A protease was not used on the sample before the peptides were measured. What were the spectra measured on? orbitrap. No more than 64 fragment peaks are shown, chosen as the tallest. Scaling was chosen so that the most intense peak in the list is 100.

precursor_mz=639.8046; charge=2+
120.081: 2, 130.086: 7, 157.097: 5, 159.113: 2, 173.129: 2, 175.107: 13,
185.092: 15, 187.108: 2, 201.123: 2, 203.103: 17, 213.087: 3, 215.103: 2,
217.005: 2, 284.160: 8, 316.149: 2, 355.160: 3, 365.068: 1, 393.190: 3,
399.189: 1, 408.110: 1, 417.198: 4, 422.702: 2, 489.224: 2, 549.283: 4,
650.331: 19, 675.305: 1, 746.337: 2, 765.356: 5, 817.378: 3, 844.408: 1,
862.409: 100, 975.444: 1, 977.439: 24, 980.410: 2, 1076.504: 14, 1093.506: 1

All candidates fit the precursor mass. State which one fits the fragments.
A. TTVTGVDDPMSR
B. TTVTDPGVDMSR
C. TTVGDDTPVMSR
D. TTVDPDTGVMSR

D. The b and y ions that match come to 5 for A, 5 for B, 5 for C and 10 for D.

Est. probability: 99%
Labelled peaks: 157.097 GV internal; 173.129 TV-CO internal; 175.107 a2; 185.092 b2-H2O; 187.108 VD-CO internal; 201.123 TV internal; 203.103 b2; 213.087 DP internal; 215.103 VD internal; 284.160 b3-H2O; 316.149 TVD internal; 393.190 y3; 399.189 b4-H2O; 417.198 b4; 422.702 y8-H2O^2+; 489.224 y9^2+; 549.283 y5; 650.331 y6; 765.356 y7; 844.408 y8-H2O; 862.409 y8; 977.439 y9; 1076.504 y10